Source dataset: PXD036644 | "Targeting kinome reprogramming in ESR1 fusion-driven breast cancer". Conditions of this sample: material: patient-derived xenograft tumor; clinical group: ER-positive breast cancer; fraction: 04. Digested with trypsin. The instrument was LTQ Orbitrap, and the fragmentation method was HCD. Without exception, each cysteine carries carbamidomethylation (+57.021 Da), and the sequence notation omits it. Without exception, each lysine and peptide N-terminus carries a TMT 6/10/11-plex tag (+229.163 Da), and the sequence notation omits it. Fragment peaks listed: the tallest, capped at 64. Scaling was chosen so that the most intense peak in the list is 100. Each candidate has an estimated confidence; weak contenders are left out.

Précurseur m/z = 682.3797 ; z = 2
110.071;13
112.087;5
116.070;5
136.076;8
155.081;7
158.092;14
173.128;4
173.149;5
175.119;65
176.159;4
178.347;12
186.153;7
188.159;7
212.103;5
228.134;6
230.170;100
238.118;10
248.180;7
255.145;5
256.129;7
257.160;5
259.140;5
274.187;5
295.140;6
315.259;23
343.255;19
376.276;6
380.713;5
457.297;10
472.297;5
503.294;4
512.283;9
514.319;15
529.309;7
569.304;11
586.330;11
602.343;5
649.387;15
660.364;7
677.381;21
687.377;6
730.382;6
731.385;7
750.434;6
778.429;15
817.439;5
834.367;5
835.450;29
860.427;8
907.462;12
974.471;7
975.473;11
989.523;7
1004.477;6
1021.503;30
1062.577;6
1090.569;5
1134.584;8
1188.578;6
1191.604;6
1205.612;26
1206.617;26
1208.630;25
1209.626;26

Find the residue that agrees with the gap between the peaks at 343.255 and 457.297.
The match is asparagine (N): gap 114.042, residue mass 114.043.

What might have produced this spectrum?
  INGYTGPGTVR - 0.99

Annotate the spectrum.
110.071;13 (unassigned)
112.087;5 (immonium R-NH3)
116.070;5 (unassigned)
136.076;8 (immonium Y)
155.081;7 (internal GP)
158.092;14 (y1-NH3)
173.128;4 (unassigned)
173.149;5 (unassigned)
175.119;65 (y1)
176.159;4 (unassigned)
178.347;12 (unassigned)
186.153;7 (unassigned)
188.159;7 (unassigned)
212.103;5 (internal GPG)
228.134;6 (unassigned)
230.170;100 (cleaved tag)
238.118;10 (internal TGP-H2O)
248.180;7 (unassigned)
255.145;5 (unassigned)
256.129;7 (internal TGP)
257.160;5 (y2-NH3)
259.140;5 (unassigned)
274.187;5 (y2)
295.140;6 (unassigned)
315.259;23 (a1)
343.255;19 (b1)
376.276;6 (unassigned)
380.713;5 (unassigned)
457.297;10 (b2)
472.297;5 (unassigned)
503.294;4 (unassigned)
512.283;9 (y5-NH3)
514.319;15 (b3)
529.309;7 (y5)
569.304;11 (y6-NH3)
586.330;11 (y6)
602.343;5 (unassigned)
649.387;15 (a4)
660.364;7 (unassigned)
677.381;21 (b4)
687.377;6 (y7)
730.382;6 (unassigned)
731.385;7 (unassigned)
750.434;6 (a5)
778.429;15 (b5)
817.439;5 (b6-H2O)
834.367;5 (unassigned)
835.450;29 (b6)
860.427;8 (unassigned)
907.462;12 (y9)
974.471;7 (unassigned)
975.473;11 (unassigned)
989.523;7 (b8)
1004.477;6 (y10-NH3)
1021.503;30 (y10)
1062.577;6 (a9)
1090.569;5 (b9)
1134.584;8 (unassigned)
1188.578;6 (unassigned)
1191.604;6 (unassigned)
1205.612;26 (unassigned)
1206.617;26 (unassigned)
1208.630;25 (unassigned)
1209.626;26 (unassigned)